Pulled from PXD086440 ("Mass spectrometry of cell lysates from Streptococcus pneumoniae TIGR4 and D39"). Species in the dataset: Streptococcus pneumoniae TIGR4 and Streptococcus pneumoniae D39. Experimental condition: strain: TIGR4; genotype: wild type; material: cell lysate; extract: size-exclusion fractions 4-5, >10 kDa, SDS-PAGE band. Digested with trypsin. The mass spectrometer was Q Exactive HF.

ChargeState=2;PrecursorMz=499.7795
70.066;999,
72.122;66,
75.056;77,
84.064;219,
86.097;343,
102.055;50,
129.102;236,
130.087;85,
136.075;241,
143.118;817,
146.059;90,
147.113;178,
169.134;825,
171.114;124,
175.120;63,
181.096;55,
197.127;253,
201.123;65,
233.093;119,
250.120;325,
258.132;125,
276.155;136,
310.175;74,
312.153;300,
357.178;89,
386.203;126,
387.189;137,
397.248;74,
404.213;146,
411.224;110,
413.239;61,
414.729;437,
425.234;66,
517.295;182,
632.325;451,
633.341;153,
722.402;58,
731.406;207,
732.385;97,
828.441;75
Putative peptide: GIPVDIQEK (prob. 99%)
Chemical formula: C44H75N11O15
Mass error: +0.0 ppm
Backbone bonds with an ion: 7 of 8
Taxon: Streptococcus pneumoniae
Residues whose order the peaks leave open: G1-I2
Annotated peaks: 70.066 immonium P; 86.097 immonium L/I; 102.055 immonium E; 129.102 y1-H2O; 130.087 y1-NH3; 143.118 a2; 147.113 y1; 169.134 int. PV-CO; 171.114 b2; 197.127 int. PV; 276.155 y2; 312.153 int. PVD; 357.178 int. DIQ; 386.203 y3-H2O; 387.189 y3-NH3; 404.213 y3; 414.729 y7^2+; 517.295 y4; 632.325 y5; 731.406 y6; 828.441 y7